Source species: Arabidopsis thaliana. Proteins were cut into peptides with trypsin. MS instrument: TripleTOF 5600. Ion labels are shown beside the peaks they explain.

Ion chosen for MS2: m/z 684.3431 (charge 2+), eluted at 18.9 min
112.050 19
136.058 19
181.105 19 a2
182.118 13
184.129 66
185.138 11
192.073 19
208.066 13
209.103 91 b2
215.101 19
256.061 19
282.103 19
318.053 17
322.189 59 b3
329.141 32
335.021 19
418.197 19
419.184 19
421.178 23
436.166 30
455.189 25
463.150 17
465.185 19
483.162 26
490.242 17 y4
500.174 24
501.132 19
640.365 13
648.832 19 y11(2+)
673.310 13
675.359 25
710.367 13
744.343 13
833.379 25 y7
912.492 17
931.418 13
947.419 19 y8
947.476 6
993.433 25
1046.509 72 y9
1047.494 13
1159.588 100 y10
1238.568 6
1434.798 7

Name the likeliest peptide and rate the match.
AHLVNDVEDVEK
Confidence: secure, 99%

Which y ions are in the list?
y4, y7, y8, y9, y10 and y11.

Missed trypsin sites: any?
Missed sites: 0.

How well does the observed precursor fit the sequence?
The m/z should be 684.3437 in theory, so the error is -0.9 ppm.